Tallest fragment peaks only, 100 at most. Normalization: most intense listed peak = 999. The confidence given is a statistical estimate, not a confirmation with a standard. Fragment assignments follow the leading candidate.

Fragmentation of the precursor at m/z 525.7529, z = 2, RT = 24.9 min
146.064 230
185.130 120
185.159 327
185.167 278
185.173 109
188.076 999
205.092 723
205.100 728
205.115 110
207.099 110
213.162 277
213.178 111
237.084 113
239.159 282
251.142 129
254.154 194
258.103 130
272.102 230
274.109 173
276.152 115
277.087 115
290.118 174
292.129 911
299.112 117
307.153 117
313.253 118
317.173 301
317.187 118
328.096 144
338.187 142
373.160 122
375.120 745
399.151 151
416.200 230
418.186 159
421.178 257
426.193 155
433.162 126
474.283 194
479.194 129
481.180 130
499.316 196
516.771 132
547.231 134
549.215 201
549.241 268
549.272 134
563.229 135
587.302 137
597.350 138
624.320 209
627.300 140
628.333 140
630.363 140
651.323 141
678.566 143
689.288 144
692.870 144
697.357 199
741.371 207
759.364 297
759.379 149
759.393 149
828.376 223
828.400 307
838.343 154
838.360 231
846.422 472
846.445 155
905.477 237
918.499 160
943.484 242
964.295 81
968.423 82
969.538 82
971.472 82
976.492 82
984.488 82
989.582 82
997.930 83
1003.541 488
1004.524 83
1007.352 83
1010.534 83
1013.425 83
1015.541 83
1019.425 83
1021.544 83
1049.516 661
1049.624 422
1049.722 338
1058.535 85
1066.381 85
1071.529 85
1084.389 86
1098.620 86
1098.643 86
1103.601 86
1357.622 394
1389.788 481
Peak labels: y1 (205.100); y2 (292.129); y3 (421.178); y4 (549.241); y7 (838.343); b2 (213.162); b7 (759.364); b8 (846.422); y2-H2O (274.109); y6-H2O (689.288); b7-H2O (741.371); b8-H2O (828.400); a2 (185.167); parent-H2O(2+) (516.771); int. MSA (290.118); int. MSAQ (418.186)
Best candidate: VLMSAQESW
Confidence: 99%
Other contenders: n/a
Formula: C46H71N11O15S; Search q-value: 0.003; Protein's organism: Homo sapiens; Residues the ladder does not order: V1-L2, M3-A5

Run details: In terms of species, the sample is from Homo sapiens. Conditions of this sample: run type: fraction series; strain: IHW09063; material: HLA-homozygous B lymphoblastoid cells; medium: RPMI with 15% fetal bovine serum and sodium pyruvate; extract: HLA-DQ-bound peptides (SPVL3 antibody affinity eluate); fraction: RP-HPLC fraction 21. Protease: none. The instrument in this experiment was TripleTOF 5600.